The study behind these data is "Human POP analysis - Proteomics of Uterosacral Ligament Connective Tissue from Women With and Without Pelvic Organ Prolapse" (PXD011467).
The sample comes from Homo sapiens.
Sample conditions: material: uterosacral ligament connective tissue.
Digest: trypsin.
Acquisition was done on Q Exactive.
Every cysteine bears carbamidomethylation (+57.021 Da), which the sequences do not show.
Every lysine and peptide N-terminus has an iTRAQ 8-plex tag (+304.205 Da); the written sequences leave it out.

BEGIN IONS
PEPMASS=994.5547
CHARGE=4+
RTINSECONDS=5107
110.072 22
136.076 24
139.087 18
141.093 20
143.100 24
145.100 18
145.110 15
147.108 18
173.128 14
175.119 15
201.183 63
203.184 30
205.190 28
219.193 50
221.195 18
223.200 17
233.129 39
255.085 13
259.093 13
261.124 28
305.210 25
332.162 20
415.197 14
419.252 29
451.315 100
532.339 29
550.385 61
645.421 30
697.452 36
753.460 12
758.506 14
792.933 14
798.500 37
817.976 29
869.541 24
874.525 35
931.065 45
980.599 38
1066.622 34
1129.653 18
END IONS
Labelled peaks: 451.315 [y1 +K], 550.385 [y2 +V], 697.452 [y3 +F], 798.500 [y4 +T], 869.541 [y5 +A], 1129.653 [y7 +PY], 419.252 [b1 +N], 532.339 [b2 +I], 645.421 [b3 +I], 758.506 [b4 +L], 753.460 [b8++], 817.976 [b9++ +E], 874.525 [b10++ +I], 931.065 [b11++ +L], 980.599 [b12++ +V], 1066.622 [b14++ +GD], 233.129 [int. PY-CO], 259.093 [int. EE], 261.124 [int. PY], 332.162 [int. PYA], 136.076 [immonium Y], 305.210 [whole tag]
Possible peptides:
1. NIILEEGKEILVGDVGQTVDDPYATFVK (99%)
Mods: only the fixed ones | Chemical formula: C159[13C]21H292N41[15N]3O55 | Theoretical neutral mass: 3974.2020 Da | Intensity explained: 64% | Species: Homo sapiens | Observed mass: 3974.190 Da | Residues the ladder does not order: E5-K8, G13-D14, V15-D21, P22-Y23